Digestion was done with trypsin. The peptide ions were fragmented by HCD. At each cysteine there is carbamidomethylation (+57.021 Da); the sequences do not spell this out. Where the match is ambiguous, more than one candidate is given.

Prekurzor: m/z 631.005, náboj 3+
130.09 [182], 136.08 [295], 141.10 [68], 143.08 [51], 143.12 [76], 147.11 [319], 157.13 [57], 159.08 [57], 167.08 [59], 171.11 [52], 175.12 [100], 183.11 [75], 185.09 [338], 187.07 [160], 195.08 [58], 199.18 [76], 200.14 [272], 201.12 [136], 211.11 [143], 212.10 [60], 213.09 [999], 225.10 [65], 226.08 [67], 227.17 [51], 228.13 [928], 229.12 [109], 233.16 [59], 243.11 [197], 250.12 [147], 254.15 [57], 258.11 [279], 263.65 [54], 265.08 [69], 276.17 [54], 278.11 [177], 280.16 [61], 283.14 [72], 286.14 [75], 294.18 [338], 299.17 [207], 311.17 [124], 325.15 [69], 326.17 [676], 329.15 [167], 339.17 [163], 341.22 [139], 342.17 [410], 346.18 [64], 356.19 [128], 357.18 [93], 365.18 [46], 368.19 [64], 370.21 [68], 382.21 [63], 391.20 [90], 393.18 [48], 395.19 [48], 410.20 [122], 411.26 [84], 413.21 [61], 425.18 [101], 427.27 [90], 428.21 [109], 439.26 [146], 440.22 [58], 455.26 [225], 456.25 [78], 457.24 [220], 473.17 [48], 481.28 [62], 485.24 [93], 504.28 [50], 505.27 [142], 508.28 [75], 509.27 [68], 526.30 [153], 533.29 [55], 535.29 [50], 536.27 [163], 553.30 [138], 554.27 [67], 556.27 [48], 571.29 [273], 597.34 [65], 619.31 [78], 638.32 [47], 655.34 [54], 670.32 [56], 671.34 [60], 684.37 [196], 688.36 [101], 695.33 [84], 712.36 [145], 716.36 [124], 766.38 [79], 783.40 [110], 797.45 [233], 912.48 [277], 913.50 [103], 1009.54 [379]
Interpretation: VQNIAADAVPDLLNYFK (0.99)
Molecular formula: C87H135N21O26
Calculated monoisotopic mass: 1889.9887 Da
Intensity explained: 78%
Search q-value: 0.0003
Assigned peaks:
130.09	y1-NH3
136.08	imm. Y
143.08	internal-AA
143.12	internal-AV-CO
147.11	y1
159.08	internal-AD-CO
171.11	internal-AV
185.09	internal-PD-CO
187.07	internal-AD
199.18	internal-LL-CO
200.14	a2
201.12	internal-DL-CO
211.11	b2-NH3
213.09	internal-PD
227.17	internal-LL
228.13	b2
229.12	internal-DL
243.11	internal-QN
250.12	internal-NY-CO
258.11	internal-AAD
276.17	y2-H2O
278.11	internal-NY
286.14	internal-DAV
294.18	y2
299.17	internal-NIA
325.15	b3-NH3
326.17	internal-PDL
329.15	internal-AADA
341.22	internal-LLN
342.17	b3
356.19	internal-QNI
357.18	internal-ADAV
370.21	internal-NIAA
391.20	internal-LNY
425.18	internal-NYF
427.27	a4
439.26	internal-PDLL
440.22	y3-NH3
455.26	b4
457.24	y3
504.28	internal-LLNY
505.27	y8++
509.27	b5-NH3
526.30	b5
553.30	internal-PDLLN
554.27	y4-NH3
571.29	y4
597.34	b6
684.37	y5
695.33	b7-NH3
712.36	b7
716.36	internal-PDLLNY
766.38	b8-NH3
783.40	b8
797.45	y6
912.48	y7
1009.54	y8